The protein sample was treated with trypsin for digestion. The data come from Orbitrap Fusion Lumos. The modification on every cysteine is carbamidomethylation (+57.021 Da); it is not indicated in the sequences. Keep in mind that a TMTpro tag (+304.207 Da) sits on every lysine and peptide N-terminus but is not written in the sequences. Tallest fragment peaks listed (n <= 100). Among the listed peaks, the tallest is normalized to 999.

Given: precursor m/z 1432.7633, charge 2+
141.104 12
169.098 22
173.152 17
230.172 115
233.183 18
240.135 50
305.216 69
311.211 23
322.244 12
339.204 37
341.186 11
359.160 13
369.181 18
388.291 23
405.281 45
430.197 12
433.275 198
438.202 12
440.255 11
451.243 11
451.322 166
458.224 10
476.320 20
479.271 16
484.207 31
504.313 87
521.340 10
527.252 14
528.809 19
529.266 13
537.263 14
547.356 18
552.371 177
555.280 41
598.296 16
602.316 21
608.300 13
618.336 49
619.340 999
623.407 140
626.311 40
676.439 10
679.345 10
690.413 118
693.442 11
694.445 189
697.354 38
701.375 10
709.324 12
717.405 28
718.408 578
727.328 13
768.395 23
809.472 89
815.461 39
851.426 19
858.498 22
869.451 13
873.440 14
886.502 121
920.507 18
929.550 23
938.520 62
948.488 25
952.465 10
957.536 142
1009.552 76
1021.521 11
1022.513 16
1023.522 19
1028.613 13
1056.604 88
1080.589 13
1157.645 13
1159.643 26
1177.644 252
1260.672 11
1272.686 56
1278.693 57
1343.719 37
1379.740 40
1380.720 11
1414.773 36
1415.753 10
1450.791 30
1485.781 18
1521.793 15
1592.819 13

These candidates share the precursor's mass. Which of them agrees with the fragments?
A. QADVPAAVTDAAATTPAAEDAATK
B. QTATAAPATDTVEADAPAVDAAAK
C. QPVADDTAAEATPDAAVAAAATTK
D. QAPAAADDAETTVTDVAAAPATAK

Pick A, QADVPAAVTDAAATTPAAEDAATK.

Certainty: 0.99
Fragment ions: b3 = 619.340; b4 = 718.408; y9 = 1177.644; b1 = 433.275; y4 = 694.445; y2 = 552.371; y1 = 451.322; b7 = 957.536; y3 = 623.407; b6 = 886.502; a4 = 690.413; y5 = 809.472; b8 = 1056.604; b2 = 504.313; y7 = 1009.552; cleaved tag = 305.216; y6 = 938.520; y10 = 1278.693; b10 = 1272.686; PAA internal = 240.135; a1 = 405.281; PAAVTD internal = 555.280; y11 = 1379.740; b5 = 815.461; b11 = 1343.719; VPAA internal = 339.204; PAAED internal = 484.207; y9-H2O = 1159.643; PA internal = 169.098; b3-NH3 = 602.316; a2 = 476.320; b13 = 1485.781; PAAE internal = 369.181; y6-H2O = 920.507; TDAA internal = 359.160; y8 = 1080.589; a8 = 1028.613; b9 = 1157.645; PA-CO internal = 141.104; PAAVT internal = 440.255; y10-H2O = 1260.672; TPAA internal = 341.186; y4-H2O = 676.439; b4-NH3 = 701.375